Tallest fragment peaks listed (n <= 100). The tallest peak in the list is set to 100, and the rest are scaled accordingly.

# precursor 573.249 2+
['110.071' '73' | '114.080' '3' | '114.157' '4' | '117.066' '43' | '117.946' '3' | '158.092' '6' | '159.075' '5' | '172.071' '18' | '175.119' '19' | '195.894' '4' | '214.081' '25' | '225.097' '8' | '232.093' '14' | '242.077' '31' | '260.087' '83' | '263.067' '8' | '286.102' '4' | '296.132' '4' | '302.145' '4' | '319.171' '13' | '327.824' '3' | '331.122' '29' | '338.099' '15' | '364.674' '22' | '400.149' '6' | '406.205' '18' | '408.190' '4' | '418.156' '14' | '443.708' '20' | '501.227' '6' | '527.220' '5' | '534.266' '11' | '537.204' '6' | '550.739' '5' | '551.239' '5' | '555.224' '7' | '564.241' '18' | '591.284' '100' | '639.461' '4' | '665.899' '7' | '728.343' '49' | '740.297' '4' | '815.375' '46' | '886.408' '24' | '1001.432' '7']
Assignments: 175.119 is y1 | 319.171 is y3 | 406.205 is y4 | 534.266 is y5 | 591.284 is y6 | 728.343 is y7 | 364.674 is y7++ | 815.375 is y8 | 408.190 is y8++ | 886.408 is y9 | 443.708 is y9++ | 1001.432 is y10 | 501.227 is y10++ | 260.087 is b2 | 331.122 is b3 | 418.156 is b4 | 740.297 is b7 | 158.092 is y1-NH3 | 302.145 is y3-NH3 | 242.077 is b2-H2O | 400.149 is b4-H2O | 537.204 is b5-H2O | 117.066 is a1 | 232.093 is a2 | 564.241 is prec-H2O++ | 159.075 is int AS | 225.097 is int SH | 296.132 is int ASH | 110.071 is H immonium
Peptide matches:
1. [Carbamidomethyl]-SDASHGQSGSR - 0.90
PTMs: carbamidomethylation on the N-terminus; Formula: C42H68N18O20; Protein match: Filaggrin (FLG, P20930); Taxon: Homo sapiens

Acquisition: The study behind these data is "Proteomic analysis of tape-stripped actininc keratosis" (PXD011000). Sample species: Homo sapiens. The sample: material: tape-stripped skin stratum corneum; clinical group: actinic keratosis. Proteins were cut into peptides with trypsin. Instrument = Q Exactive; fragmentation = HCD.